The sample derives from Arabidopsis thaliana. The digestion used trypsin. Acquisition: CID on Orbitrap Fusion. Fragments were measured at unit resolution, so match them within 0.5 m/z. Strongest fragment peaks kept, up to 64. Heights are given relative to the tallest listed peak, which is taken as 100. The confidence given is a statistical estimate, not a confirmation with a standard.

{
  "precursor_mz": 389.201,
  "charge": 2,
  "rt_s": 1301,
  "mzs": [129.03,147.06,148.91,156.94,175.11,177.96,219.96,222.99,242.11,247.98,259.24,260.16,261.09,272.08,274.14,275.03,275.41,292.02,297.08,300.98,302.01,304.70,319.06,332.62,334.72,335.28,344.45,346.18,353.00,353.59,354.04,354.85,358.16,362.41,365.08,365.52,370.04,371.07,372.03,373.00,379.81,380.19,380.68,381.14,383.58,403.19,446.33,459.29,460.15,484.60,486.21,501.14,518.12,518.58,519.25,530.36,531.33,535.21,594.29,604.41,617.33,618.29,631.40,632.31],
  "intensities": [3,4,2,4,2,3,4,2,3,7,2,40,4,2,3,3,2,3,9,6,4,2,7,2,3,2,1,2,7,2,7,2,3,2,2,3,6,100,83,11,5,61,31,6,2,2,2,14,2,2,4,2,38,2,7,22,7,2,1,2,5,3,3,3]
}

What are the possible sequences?
C(cam)SAAQLK [very likely, 95%]

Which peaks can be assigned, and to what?
380.19 is precursor-H2O^2+, 260.16 is y2, 518.12 is b5, 530.36 is y5, 459.29 is y4, 319.06 is b3, 531.33 is y5 M+1, 247.98 is b2, 300.98 is b3-H2O, 617.33 is y6, 219.96 is a2, 147.06 is y1, 242.11 is y2-H2O, 631.40 is b6, 129.03 is y1-H2O, 460.15 is y4 M+1, 501.14 is b5-NH3

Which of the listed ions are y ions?
y1, y2, y4, y5 and y6.

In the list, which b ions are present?
b2, b3, b5 and b6.